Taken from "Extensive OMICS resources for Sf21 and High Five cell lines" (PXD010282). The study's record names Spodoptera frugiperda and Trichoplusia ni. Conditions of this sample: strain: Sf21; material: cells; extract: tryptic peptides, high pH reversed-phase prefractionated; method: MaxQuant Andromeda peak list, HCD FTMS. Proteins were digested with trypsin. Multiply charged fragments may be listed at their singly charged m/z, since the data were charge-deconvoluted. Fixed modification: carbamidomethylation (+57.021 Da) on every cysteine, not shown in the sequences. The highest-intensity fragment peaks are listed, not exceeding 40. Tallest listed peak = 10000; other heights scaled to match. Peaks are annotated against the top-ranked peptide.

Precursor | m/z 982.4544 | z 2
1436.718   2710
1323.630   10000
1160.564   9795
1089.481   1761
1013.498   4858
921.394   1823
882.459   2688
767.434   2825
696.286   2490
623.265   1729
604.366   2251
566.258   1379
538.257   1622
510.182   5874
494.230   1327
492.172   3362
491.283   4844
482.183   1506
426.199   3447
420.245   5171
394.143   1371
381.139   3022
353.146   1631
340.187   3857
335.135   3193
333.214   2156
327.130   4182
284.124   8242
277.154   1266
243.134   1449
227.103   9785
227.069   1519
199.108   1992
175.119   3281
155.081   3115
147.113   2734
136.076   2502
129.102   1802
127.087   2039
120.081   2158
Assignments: 147.113: y1 +K; 333.214: y3 +SV; 420.245: y4 +S; 491.283: y5 +A; 604.366: y6 +L; 767.434: y7 +Y; 882.459: y8 +D; 1013.498: y9 +M; 1160.564: y10 +F; 1323.630: y11 +Y; 1436.718: y12 +L; 129.102: y1-H2O; 227.069: b2-H2O; 381.139: b4-H2O; 510.182: b5-H2O; 623.265: b6-H2O; 127.087: internal GP-CO; 155.081: internal GP; 199.108: internal PE-CO; 227.103: internal PE; 243.134: internal EL; 277.154: internal LY; 284.124: internal GPE; 340.187: internal PEL; 394.143: internal FMD; 120.081: imm. F; 136.076: imm. Y
Candidates:
  EN[+0.9840]GPELYFMDYLASSVK, 98%
Formula: C89H130N18O30S; Error: +1.1 ppm; Intensity explained: 77%; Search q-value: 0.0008; Precursor neutral mass: 1962.894 Da; Order taken from the database: E1-E5, S15-V16